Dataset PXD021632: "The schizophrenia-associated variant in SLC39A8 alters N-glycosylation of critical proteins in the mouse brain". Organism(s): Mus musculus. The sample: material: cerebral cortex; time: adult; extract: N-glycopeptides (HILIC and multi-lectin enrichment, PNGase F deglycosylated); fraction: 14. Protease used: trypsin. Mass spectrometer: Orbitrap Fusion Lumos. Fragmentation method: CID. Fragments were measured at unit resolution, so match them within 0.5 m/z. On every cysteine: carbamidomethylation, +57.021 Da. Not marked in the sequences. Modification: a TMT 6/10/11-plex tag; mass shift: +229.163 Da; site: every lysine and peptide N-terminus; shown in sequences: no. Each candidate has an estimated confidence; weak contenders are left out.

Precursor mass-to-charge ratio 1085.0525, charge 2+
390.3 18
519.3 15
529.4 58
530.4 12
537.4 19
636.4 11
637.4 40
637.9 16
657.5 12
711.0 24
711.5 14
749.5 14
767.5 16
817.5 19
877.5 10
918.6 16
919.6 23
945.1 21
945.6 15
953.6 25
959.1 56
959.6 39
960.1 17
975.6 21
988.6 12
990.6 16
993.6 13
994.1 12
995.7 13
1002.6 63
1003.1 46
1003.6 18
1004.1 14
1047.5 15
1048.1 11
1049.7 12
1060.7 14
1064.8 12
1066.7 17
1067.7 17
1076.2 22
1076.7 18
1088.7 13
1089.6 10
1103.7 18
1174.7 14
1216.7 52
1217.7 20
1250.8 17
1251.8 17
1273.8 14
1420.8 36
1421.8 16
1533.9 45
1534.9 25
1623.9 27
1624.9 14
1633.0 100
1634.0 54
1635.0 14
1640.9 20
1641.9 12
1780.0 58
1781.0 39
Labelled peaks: 390.3: y3, 537.4: y4, 636.4: y5, 749.5: y6, 953.6: y8, 1251.8: y11, 1640.9: y14, 529.4: b3, 657.5: b4, 817.5: b5, 918.6: b6, 975.6: b7, 1088.7: b8, 1216.7: b9, 1273.8: b10, 1420.8: b11, 1533.9: b12, 1633.0: b13, 1780.0: b14, 959.1: b15^2, 1002.6: b16^2, 519.3: y4-H2O, 1623.9: y14-NH3, 1076.2: parent-H2O^2, 530.4: b3 13C, 1089.6: b8 13C, 1217.7: b9 13C, 1421.8: b11 13C, 1534.9: b12 13C, 1624.9: y14-NH3 13C, 1634.0: b13 13C, 1641.9: y14 13C, 1781.0: b14 13C
Best candidate: LADQCTGLQGFLVFHSF
Estimated confidence: 0.99
Runners-up: nothing close
Mods: only the fixed ones
Molecular formula: C97[13C]4H150N23[15N]O27S
Calculated mass: 2168.0928 Da
Error: -1.1 ppm
Cleavages seen: 14 of 16
Precursor neutral mass: 2168.090 Da
Residues whose order the peaks leave open: L1-D3